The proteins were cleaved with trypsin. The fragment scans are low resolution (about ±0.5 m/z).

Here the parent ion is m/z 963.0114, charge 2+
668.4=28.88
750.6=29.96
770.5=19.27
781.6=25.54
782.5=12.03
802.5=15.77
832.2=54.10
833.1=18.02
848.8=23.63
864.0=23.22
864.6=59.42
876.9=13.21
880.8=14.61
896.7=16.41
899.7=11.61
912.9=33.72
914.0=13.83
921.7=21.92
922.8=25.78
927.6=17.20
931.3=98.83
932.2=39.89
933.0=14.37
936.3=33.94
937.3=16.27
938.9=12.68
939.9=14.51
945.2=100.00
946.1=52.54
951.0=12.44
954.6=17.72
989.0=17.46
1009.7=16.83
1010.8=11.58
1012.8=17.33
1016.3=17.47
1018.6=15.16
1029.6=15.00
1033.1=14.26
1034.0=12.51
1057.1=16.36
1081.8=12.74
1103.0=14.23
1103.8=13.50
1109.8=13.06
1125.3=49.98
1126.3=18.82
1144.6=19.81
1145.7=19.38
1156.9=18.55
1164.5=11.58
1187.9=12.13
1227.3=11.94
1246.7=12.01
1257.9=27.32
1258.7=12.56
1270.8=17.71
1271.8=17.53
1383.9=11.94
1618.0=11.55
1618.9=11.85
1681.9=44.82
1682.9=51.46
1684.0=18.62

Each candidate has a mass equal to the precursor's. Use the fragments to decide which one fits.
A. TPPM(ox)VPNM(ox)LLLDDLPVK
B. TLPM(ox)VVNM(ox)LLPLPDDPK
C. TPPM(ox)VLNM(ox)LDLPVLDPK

The answer is C.

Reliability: 99%
Labelled peaks: 668.4 y6, 781.6 y7, 782.5 y7 M+1, 896.7 y8, 912.9 y16^2, 1009.7 y9, 1010.8 y9 M+1, 1029.6 b9, 1144.6 b10, 1270.8 y11, 1271.8 y11 M+1, 1383.9 y12, 1681.9 b15, 1682.9 b15 M+1